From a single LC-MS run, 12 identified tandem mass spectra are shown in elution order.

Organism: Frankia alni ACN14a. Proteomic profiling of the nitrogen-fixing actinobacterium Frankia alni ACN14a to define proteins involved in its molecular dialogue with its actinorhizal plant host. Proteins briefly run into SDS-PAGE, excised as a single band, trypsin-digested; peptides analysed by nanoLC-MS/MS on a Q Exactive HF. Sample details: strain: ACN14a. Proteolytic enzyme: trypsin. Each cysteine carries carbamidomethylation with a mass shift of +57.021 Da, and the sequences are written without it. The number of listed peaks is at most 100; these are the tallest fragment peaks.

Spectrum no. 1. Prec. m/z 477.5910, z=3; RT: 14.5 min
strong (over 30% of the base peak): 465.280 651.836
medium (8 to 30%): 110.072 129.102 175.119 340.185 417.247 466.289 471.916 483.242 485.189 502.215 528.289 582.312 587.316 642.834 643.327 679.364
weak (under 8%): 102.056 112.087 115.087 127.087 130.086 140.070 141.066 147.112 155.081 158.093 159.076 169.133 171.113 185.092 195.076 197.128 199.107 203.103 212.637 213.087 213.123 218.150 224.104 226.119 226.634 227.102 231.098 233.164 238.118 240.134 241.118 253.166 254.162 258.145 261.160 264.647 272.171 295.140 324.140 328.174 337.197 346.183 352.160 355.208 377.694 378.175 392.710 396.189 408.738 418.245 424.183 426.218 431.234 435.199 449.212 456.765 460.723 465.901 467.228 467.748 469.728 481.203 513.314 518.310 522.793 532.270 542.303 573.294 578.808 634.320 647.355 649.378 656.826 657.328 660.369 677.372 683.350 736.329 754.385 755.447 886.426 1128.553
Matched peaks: Imm-E 102.056 | Imm-R-NH3 112.087 | y(1)-NH3+ 158.093 | y(1)+ 175.119 | b(4)++ 226.634 | b(2)+ 254.162 | y(6)++ 264.647 | b(3)-H2O+ 337.197 | b(3)+ 355.208 | y(8)++ 377.694 | y(5)+ 431.234 | parent-NH3+++ 471.916 | y(6)+ 528.289 | a(6)+ 649.378 | y(7)+ 657.328 | b(6)+ 677.372 | y(8)+ 754.385 | b(8)-NH3+ 886.426
Ranking:
1. RPTPPQPEPGAGAR 90%

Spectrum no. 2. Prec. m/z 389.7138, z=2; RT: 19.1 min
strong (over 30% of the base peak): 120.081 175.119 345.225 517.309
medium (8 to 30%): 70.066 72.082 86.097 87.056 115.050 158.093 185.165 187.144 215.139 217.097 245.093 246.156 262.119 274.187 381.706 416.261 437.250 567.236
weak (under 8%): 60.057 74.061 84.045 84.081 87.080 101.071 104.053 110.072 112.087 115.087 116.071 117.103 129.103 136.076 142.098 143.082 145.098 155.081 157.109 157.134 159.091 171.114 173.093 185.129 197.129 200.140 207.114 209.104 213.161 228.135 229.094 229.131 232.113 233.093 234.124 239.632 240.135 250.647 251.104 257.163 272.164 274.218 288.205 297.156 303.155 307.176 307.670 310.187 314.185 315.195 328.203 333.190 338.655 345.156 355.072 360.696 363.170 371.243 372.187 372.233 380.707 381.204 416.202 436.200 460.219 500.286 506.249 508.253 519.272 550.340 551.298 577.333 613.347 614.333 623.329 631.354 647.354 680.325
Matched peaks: Imm-V 72.082 | Imm-T 74.061 | Imm-N 87.056 | Imm-R-NH3 112.087 | Imm-F 120.081 | TA-CO internal 145.098 | TA-H2O internal 155.081 | y(1)-H2O+ 157.109 | y(1)-NH3+ 158.093 | AV internal 171.114 | TA internal 173.093 | y(1)+ 175.119 | y(2)-NH3+ 229.131 | a(2)+ 234.124 | b(2)-NH3+ 245.093 | y(2)+ 246.156 | y(5)-NH3++ 250.647 | b(2)+ 262.119 | y(6)-H2O++ 307.176 | y(6)-NH3++ 307.670 | b(3)-H2O+ 345.156 | y(3)+ 345.225 | b(3)+ 363.170 | parent-H2O++ 380.707 | parent-NH3++ 381.204 | y(4)+ 416.261 | y(5)-NH3+ 500.286 | y(5)+ 517.309 | y(6)-H2O+ 613.347 | y(6)+ 631.354
Ranking:
1. FNTAVAR 99%

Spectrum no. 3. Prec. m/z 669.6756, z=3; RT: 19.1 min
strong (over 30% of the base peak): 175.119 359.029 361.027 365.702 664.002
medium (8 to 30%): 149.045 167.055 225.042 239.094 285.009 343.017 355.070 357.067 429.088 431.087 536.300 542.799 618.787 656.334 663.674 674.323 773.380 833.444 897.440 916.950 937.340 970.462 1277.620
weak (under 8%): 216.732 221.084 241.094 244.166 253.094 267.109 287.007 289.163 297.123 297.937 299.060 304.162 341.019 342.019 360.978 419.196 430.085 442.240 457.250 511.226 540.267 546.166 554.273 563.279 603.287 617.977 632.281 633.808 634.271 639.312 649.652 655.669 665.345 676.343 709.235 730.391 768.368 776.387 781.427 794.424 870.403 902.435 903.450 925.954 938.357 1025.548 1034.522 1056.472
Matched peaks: y(1)+ 175.119 | y(7)++ 365.702 | b(8)++ 442.240 | y(11)-NH3++ 554.273 | b(12)++ 639.312 | b(6)+ 656.334 | parent-H2O+++ 663.674 | parent-NH3+++ 664.002 | y(13)++ 676.343 | y(7)+ 730.391 | y(15)++ 776.387 | y(17)++ 897.440 | b(18)++ 916.950 | b(10)+ 1025.548 | b(12)+ 1277.620
Ranking:
1. GRELAEVQAAHDGAEAARR 90%

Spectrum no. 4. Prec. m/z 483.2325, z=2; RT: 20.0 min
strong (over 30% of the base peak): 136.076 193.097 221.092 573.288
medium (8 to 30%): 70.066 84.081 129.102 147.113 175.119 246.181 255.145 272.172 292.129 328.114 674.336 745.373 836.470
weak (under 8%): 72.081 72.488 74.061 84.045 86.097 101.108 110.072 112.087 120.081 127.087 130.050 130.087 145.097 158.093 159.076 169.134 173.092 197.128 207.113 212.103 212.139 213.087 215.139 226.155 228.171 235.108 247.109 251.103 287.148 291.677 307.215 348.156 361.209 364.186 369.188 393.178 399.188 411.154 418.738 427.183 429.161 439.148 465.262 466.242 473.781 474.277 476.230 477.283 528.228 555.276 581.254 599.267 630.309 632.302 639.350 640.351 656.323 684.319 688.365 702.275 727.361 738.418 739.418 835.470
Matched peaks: Imm-P 70.066 | Imm-V 72.081 | Imm-T 74.061 | Imm-K-NH3 84.081 | Imm-K 101.108 | y(1)-H2O+ 129.102 | y(1)-NH3+ 130.087 | Imm-Y 136.076 | AT-CO internal 145.097 | y(1)+ 147.113 | AT internal 173.092 | a(2)+ 193.097 | YA-CO internal 207.113 | PD internal 213.087 | b(2)+ 221.092 | y(2)-H2O+ 228.171 | YA internal 235.108 | y(2)+ 246.181 | y(5)++ 287.148 | b(3)+ 292.129 | PDD internal 328.114 | y(3)+ 361.209 | y(7)-H2O++ 364.186 | b(4)+ 393.178 | PDDV internal 427.183 | TPDD internal 429.161 | y(5)-H2O+ 555.276 | y(5)+ 573.288 | y(6)-H2O+ 656.323 | y(6)+ 674.336 | b(7)-H2O+ 702.275 | y(7)-H2O+ 727.361 | y(7)+ 745.373
Ranking:
1. GYATPDDVK 99%

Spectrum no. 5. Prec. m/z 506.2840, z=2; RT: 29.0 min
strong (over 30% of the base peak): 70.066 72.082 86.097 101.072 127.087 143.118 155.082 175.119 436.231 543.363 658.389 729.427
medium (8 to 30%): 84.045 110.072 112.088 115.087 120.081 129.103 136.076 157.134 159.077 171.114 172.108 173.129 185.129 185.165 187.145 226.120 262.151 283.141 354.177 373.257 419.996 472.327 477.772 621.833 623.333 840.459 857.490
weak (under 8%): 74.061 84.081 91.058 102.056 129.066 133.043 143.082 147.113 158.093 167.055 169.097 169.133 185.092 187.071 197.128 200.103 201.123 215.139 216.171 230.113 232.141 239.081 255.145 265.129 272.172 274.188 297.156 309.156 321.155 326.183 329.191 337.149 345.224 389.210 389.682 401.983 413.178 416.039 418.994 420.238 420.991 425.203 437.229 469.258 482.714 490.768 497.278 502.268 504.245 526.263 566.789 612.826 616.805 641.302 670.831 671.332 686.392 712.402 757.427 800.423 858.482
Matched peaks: Imm-P 70.066 | Imm-V 72.082 | Imm-Q-NH3 84.045 | Imm-Q 101.072 | Imm-R-NH3 112.088 | a(2)+ 127.087 | b(2)+ 155.082 | a(3)+ 255.145 | b(3)-H2O+ 265.129 | b(3)+ 283.141 | PQA internal 297.156 | a(4)+ 326.183 | b(4)-NH3+ 337.149 | b(4)+ 354.177 | y(3)+ 373.257 | y(8)-H2O++ 420.238 | y(9)-NH3++ 469.258 | y(4)+ 472.327 | y(9)++ 477.772 | parent-H2O++ 497.278 | y(5)+ 543.363 | y(6)+ 658.389 | y(7)-NH3+ 712.402 | y(7)+ 729.427 | y(8)-NH3+ 840.459 | y(8)+ 857.490
Ranking:
1. GPQADAVRVV 99%

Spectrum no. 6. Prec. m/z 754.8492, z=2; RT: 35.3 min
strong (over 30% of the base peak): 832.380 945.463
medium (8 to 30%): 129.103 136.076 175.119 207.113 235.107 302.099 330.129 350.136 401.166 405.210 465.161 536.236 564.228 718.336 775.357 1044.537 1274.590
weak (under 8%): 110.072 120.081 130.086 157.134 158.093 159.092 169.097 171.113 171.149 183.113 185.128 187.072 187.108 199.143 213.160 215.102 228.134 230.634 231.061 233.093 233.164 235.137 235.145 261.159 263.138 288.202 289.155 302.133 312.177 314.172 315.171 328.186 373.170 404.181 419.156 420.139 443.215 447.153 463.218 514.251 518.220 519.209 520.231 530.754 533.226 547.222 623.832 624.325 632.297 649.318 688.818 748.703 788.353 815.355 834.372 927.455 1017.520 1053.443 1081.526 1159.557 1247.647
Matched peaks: Imm-Y 136.076 | y(1)-NH3+ 158.093 | LG internal 171.113 | y(1)+ 175.119 | AD internal 187.072 | DV-CO internal 187.108 | a(2)+ 207.113 | VL internal 213.160 | DV internal 215.102 | LGG internal 228.134 | DD internal 231.061 | b(2)+ 235.107 | ADD internal 302.099 | DVL internal 328.186 | DDV internal 330.129 | b(3)+ 350.136 | ADDV internal 401.166 | y(3)+ 405.210 | DDVL internal 443.215 | b(4)-H2O+ 447.153 | b(4)+ 465.161 | y(10)-NH3++ 514.251 | y(4)+ 520.231 | a(5)+ 536.236 | b(5)+ 564.228 | y(6)+ 718.336 | y(7)+ 775.357 | y(8)-NH3+ 815.355 | y(8)+ 832.380 | y(9)-H2O+ 927.455 | y(9)+ 945.463 | y(10)+ 1044.537 | y(11)+ 1159.557 | y(12)+ 1274.590
Ranking:
1. YADDVLGGPTDTER 99%

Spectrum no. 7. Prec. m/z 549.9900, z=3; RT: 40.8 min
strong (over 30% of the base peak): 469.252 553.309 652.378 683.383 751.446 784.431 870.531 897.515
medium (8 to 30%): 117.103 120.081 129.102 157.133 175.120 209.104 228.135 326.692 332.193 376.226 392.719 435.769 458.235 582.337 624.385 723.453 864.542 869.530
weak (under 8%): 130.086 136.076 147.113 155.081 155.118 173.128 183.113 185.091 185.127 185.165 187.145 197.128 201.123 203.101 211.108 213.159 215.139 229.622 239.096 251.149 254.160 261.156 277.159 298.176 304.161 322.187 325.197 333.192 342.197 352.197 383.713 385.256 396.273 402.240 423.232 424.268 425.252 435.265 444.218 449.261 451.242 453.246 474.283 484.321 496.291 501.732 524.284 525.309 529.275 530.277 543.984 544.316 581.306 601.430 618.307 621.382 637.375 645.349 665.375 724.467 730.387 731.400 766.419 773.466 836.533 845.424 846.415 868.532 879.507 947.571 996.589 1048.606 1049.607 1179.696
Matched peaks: y(1)-H2O+ 129.102 | y(1)-NH3+ 130.086 | y(1)+ 147.113 | TT-H2O internal 185.091 | VL-CO internal 185.165 | LT-CO internal 187.145 | LT-H2O internal 197.128 | TT internal 203.101 | HA internal 209.104 | VL internal 213.159 | LT internal 215.139 | LH internal 251.149 | b(2)+ 254.160 | y(3)+ 261.156 | b(5)++ 277.159 | LHA internal 322.187 | b(3)+ 325.197 | b(6)++ 326.692 | y(4)+ 332.193 | y(7)-H2O++ 333.192 | y(7)++ 342.197 | TLH internal 352.197 | b(7)++ 376.226 | y(8)-H2O++ 383.713 | y(8)++ 392.719 | a(4)+ 396.273 | TLHA internal 423.232 | b(4)+ 424.268 | y(9)++ 449.261 | TTLH internal 453.246 | y(5)+ 469.252 | b(9)-H2O++ 474.283 | parent-H2O+++ 543.984 | parent-NH3+++ 544.316 | b(5)+ 553.309 | y(6)+ 582.337 | a(6)+ 624.385 | b(6)+ 652.378 | y(7)-H2O+ 665.375 | y(7)+ 683.383 | a(7)+ 723.453 | b(7)+ 751.446 | y(8)-H2O+ 766.419 | y(8)+ 784.431 | y(9)-H2O+ 879.507 | y(9)+ 897.515 | b(9)-H2O+ 947.571 | y(10)+ 996.589 | b(10)-H2O+ 1048.606 | b(10)-NH3+ 1049.607
Ranking:
1. RPAVEVVLTTLHAGGK 99%

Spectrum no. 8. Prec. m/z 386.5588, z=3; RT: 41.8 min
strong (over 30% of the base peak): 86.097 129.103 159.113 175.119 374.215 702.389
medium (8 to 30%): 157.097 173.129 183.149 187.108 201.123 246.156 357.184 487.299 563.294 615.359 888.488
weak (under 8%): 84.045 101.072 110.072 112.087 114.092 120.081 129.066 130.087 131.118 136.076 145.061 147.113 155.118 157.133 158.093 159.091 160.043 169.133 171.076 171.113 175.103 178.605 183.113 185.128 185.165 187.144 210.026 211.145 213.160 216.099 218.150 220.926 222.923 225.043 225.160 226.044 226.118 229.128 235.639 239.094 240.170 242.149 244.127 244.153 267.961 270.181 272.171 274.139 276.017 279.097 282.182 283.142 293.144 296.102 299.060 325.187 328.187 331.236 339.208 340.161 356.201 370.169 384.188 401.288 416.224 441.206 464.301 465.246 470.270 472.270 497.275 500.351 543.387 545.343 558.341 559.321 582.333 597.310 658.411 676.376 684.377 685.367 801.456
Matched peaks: Imm-Q-NH3 84.045 | Imm-L/I 86.097 | Imm-Q 101.072 | Imm-R-NH3 112.087 | GA internal 129.066 | a(2)+ 129.103 | SG internal 145.061 | b(2)+ 157.097 | AL-CO internal 157.133 | y(1)-NH3+ 158.093 | SV-CO internal 159.113 | LS-CO internal 173.129 | y(1)+ 175.119 | LS-H2O internal 183.113 | AL internal 185.128 | VL-CO internal 185.165 | SV internal 187.108 | LS internal 201.123 | VL internal 213.160 | SGA internal 216.099 | VSG-H2O internal 226.118 | y(2)-NH3+ 229.128 | y(4)-NH3++ 235.639 | LQ internal 242.149 | VSG internal 244.127 | y(4)++ 244.153 | y(2)+ 246.156 | b(3)+ 270.181 | SVS internal 274.139 | y(3)-H2O+ 356.201 | y(3)-NH3+ 357.184 | y(3)+ 374.215 | y(4)-NH3+ 470.270 | y(4)+ 487.299 | y(5)+ 558.341 | y(6)+ 615.359 | y(7)-H2O+ 684.377 | y(7)-NH3+ 685.367 | y(7)+ 702.389 | y(8)+ 801.456 | y(9)+ 888.488
Ranking:
1. GVLSVSGALQAR 99%

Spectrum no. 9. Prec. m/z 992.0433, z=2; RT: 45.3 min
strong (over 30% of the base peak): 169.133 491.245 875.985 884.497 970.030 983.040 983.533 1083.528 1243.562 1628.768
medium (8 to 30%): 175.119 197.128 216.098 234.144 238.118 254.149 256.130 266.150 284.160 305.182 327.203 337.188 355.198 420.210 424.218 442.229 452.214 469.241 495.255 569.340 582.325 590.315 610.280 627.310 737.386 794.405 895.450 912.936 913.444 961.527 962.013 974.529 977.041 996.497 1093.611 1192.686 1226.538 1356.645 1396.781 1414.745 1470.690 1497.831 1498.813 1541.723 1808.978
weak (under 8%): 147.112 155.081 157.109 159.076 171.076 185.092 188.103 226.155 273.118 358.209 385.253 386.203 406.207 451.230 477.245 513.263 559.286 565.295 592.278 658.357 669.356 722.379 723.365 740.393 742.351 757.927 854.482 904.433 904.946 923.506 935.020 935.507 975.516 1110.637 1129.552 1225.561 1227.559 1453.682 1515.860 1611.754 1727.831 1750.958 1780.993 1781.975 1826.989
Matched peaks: y(1)-H2O+ 157.109 | y(1)+ 175.119 | a(2)+ 188.103 | b(2)+ 216.098 | TPG-H2O internal 238.118 | PGV internal 254.149 | TPG internal 256.130 | TPGV internal 355.198 | y(3)+ 385.253 | GLTN internal 386.203 | b(5)-H2O+ 451.230 | b(5)-NH3+ 452.214 | b(5)+ 469.241 | PGVTGF internal 559.286 | y(5)+ 569.340 | b(7)-NH3+ 610.280 | b(7)+ 627.310 | y(14)++ 757.927 | y(17)-NH3++ 875.985 | y(17)++ 884.497 | b(10)-NH3+ 913.444 | y(8)-NH3+ 923.506 | y(18)++ 935.020 | parent-H2O++ 983.040 | parent-NH3++ 983.533 | y(10)-NH3+ 1093.611 | y(10)+ 1110.637 | y(11)-NH3+ 1192.686 | y(13)-NH3+ 1396.781 | b(14)+ 1414.745 | y(17)-NH3+ 1750.958 | b(18)+ 1808.978
Ranking:
1. NTPGVTGFVGLTNRPSPLR 90%

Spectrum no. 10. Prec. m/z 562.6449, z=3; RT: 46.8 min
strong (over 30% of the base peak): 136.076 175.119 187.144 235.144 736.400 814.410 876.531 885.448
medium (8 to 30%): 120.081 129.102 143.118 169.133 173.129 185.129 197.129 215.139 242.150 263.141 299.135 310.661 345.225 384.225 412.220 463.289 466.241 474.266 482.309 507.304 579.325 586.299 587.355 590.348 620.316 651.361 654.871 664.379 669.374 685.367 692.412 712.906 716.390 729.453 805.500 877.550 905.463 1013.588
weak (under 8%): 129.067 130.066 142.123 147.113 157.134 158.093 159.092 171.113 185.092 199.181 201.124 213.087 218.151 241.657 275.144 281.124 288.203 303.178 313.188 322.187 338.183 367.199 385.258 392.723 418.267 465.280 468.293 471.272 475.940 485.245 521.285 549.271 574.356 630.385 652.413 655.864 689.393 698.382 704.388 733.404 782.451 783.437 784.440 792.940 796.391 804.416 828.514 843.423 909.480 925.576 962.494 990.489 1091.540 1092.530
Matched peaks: Imm-Y 136.076 | y(1)-NH3+ 158.093 | y(1)+ 175.119 | a(2)+ 187.144 | b(2)-H2O+ 197.129 | b(2)+ 215.139 | y(4)++ 241.657 | y(2)+ 288.203 | y(3)+ 385.258 | y(4)-NH3+ 465.280 | y(4)+ 482.309 | y(10)++ 590.348 | y(6)+ 652.413 | y(11)++ 654.871 | y(12)++ 736.400 | y(13)-NH3++ 784.440 | y(13)++ 792.940 | b(7)+ 905.463 | b(9)+ 1091.540
Ranking:
1. TLYELREEGIPPLR 99%

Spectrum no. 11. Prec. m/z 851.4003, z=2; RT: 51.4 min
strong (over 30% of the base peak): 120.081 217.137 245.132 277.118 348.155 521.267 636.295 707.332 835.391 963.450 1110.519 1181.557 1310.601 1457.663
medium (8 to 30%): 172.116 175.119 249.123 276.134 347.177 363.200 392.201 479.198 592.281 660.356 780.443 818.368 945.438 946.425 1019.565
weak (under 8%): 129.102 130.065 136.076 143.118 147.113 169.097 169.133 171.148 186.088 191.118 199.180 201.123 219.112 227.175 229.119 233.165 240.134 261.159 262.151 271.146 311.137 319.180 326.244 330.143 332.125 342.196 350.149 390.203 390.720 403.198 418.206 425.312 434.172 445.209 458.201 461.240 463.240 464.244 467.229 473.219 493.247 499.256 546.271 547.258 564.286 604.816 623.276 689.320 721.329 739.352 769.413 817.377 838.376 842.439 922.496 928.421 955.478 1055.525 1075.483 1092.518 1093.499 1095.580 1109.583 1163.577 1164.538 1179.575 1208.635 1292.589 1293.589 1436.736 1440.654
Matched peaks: Imm-F 120.081 | y(1)+ 175.119 | AF-CO internal 191.118 | a(2)+ 217.137 | AF internal 219.112 | IF-CO internal 233.165 | b(2)+ 245.132 | FE-CO internal 249.123 | IF internal 261.159 | y(2)+ 262.151 | FQ internal 276.134 | FE internal 277.118 | FEA-H2O internal 330.143 | FEA internal 348.155 | y(3)+ 363.200 | IFE internal 390.203 | b(3)+ 392.201 | IFEA internal 461.240 | y(4)+ 464.244 | y(9)-H2O++ 473.219 | y(5)+ 521.267 | a(5)+ 564.286 | b(5)+ 592.281 | y(6)+ 636.295 | y(7)-H2O+ 689.320 | y(7)+ 707.332 | b(6)+ 739.352 | y(8)-H2O+ 817.377 | y(8)-NH3+ 818.368 | y(8)+ 835.391 | y(9)-H2O+ 945.438 | y(9)-NH3+ 946.425 | y(9)+ 963.450 | y(10)-H2O+ 1092.518 | y(10)-NH3+ 1093.499 | y(10)+ 1110.519 | y(11)-NH3+ 1164.538 | y(11)+ 1181.557 | y(12)-H2O+ 1292.589 | y(12)-H2O+ isotope 1293.589 | y(12)+ 1310.601 | b(13)+ 1440.654 | y(13)+ 1457.663
Ranking:
1. MIFEAFQQADGTTSR 99%

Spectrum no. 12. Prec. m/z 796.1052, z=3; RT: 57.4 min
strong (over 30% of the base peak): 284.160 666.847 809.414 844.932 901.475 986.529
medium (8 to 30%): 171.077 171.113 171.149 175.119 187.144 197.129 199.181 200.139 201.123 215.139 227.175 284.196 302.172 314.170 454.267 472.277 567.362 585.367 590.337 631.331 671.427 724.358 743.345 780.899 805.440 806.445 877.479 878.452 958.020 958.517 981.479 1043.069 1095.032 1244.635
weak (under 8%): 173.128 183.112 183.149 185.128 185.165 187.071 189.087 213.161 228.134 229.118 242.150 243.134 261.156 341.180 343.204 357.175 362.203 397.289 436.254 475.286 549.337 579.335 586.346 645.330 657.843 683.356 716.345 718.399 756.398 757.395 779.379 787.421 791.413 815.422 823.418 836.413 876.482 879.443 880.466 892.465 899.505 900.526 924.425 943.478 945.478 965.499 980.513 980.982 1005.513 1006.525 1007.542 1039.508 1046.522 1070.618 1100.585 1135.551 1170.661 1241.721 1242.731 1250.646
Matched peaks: b(2)-H2O+ 171.077 | LG internal 171.113 | TV-CO internal 173.128 | y(1)+ 175.119 | TV-H2O internal 183.112 | IA internal 185.128 | DA internal 187.071 | TL-CO internal 187.144 | b(2)+ 189.087 | TL-H2O internal 197.129 | LL-CO internal 199.181 | TV internal 201.123 | TL internal 215.139 | LL internal 227.175 | LD internal 229.118 | IAG internal 242.150 | b(3)-H2O+ 284.160 | LLG internal 284.196 | b(3)+ 302.172 | AGLD internal 357.175 | b(5)-H2O+ 454.267 | b(5)+ 472.277 | b(6)+ 585.367 | y(5)+ 590.337 | y(12)++ 631.331 | y(13)-H2O++ 657.843 | y(13)++ 666.847 | y(14)++ 724.358 | y(15)++ 780.899 | y(16)++ 809.414 | y(17)-NH3++ 836.413 | y(17)++ 844.932 | y(18)-H2O++ 892.465 | y(18)++ 901.475 | y(9)-NH3+ 945.478 | y(19)++ 958.020 | y(19)++ isotope 958.517 | y(20)++ 986.529 | y(21)++ 1043.069 | y(10)-NH3+ 1046.522 | y(12)-NH3+ 1244.635
Ranking:
1. STLLGLIAGLDAPTTGTVDTTGRR 99%